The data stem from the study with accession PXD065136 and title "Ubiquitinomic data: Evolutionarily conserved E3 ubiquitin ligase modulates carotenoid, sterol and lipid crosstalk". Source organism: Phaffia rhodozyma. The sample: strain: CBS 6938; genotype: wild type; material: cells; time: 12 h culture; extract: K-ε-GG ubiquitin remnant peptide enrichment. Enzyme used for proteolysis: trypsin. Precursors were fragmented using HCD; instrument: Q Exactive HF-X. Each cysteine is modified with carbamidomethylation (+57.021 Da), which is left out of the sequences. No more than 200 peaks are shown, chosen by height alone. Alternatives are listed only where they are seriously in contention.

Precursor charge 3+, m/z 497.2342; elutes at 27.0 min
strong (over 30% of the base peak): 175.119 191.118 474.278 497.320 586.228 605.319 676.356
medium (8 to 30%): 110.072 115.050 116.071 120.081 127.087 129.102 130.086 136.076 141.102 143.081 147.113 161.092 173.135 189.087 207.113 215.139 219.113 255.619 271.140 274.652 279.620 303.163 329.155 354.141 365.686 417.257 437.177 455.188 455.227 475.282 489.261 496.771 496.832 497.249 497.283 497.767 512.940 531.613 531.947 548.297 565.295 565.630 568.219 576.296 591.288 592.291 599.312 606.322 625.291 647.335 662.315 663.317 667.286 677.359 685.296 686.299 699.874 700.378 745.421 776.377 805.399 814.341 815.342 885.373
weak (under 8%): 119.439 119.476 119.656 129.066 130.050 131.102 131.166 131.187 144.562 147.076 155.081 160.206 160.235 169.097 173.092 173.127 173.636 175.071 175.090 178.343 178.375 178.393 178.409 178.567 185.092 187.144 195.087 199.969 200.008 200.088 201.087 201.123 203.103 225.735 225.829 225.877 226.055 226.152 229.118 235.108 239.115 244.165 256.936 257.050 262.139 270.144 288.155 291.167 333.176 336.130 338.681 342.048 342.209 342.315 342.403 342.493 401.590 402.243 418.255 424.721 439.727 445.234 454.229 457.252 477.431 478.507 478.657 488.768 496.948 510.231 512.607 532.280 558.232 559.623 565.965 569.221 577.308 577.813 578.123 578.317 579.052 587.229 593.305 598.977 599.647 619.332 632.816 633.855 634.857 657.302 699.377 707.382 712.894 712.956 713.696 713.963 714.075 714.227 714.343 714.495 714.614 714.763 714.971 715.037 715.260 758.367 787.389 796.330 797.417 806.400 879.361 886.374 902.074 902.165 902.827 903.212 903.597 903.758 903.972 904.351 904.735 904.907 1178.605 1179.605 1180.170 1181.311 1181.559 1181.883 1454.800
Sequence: TDHTMVEAMGK[GG]R
Certainty: 0.99
Modified residues: a diglycine remnant of ubiquitin on K11; Mass error: -0.4 ppm; Explained intensity: 35%; Backbone bonds with an ion: 9 of 11; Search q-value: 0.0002; Protein's organism: Phaffia rhodozyma; Stretches of unproven order: T1-H3
Peaks accounted for: 110.072 = imm H | 173.092 = internal-EA-CO | 175.119 = y1 | 189.087 = a2 | 201.087 = internal-EA | 201.123 = internal-VE-CO | 229.118 = internal-VE | 239.115 = internal-HT | 303.163 = y4++ | 336.130 = b3-H2O | 338.681 = y5++ | 354.141 = b3 | 417.257 = y2 | 437.177 = b4-H2O | 455.188 = b4 | 457.252 = y3-NH3 | 474.278 = y3 | 475.282 = y3 isotope | 558.232 = a5 | 568.219 = b5-H2O | 569.221 = b5-H2O isotope | 586.228 = b5 | 587.229 = b5 isotope | 605.319 = y4 | 606.322 = y4 isotope | 657.302 = a6 | 667.286 = b6-H2O | 676.356 = y5 | 677.359 = y5 isotope | 685.296 = b6 | 686.299 = b6 isotope | 787.389 = y6-H2O | 796.330 = b7-H2O | 805.399 = y6 | 806.400 = y6 isotope | 814.341 = b7 | 815.342 = b7 isotope | 885.373 = b8 | 886.374 = b8 isotope
Apparently also in the isolation window: AFEASGVADK/2 at m/z 497.75, with 147.113 = y1 | 219.113 = b2 | 262.139 = y2 | 333.176 = y3 | 576.296 = y6 | 647.335 = y7 | 662.315 = b7 | 776.377 = y8